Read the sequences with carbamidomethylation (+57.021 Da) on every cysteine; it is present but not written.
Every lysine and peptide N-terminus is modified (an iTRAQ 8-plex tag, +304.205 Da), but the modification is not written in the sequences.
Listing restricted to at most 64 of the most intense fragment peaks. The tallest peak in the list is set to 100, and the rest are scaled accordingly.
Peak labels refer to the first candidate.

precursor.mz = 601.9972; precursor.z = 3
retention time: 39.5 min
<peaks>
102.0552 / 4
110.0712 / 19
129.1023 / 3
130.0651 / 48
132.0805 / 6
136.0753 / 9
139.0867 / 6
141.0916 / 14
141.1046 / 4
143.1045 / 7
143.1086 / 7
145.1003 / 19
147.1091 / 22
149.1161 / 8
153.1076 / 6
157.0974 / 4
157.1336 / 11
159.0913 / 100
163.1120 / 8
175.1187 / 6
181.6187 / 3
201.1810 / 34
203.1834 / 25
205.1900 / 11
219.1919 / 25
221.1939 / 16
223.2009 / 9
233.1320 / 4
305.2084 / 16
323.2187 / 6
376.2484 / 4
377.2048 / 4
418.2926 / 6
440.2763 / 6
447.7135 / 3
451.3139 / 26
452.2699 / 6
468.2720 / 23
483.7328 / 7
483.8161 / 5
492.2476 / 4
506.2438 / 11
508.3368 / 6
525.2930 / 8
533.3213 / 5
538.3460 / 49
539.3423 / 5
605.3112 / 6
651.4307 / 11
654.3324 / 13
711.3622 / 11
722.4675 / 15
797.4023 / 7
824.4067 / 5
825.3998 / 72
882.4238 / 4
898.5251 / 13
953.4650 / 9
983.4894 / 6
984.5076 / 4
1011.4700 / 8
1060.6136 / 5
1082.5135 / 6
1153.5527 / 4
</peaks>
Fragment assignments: 159.0913 immonium W, 825.3998 b5+, 538.3460 y2+, 451.3139 y1+, 468.2720 b1+, 305.2084 intact tag, 722.4675 y4+, 654.3324 b3+, 651.4307 y3+, 711.3622 b4+, 136.0753 immonium Y, 1011.4700 b6+, 525.2930 b2+, 797.4023 a5+, 440.2763 a1+, 1082.5135 b7+, 1153.5527 b8+, 102.0552 immonium E
Ranked matches:
  YGEGNWAAISK - 0.99
Molecular formula: C68[13C]14H126N20[15N]2O23 | Monoisotopic mass: 1802.9777 Da | Error: -4.4 ppm | Share of listed intensity explained: 46% | Bond coverage: 10 of 10 | Order not fixed by the main ion series: none

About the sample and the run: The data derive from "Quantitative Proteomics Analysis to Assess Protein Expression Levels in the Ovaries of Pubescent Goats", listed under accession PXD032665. The sample material stems from Capra hircus. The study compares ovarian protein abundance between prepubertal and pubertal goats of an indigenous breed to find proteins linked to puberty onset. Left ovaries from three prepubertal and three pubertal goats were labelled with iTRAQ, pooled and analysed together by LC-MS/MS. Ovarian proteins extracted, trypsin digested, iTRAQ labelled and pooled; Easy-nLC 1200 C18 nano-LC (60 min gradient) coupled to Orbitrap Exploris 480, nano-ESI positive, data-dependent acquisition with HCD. Sample conditions: strain: Anhui white goat; material: ovary; itraq mix: prepubertal and pubertal ovaries. Enzymatic digestion was performed using trypsin.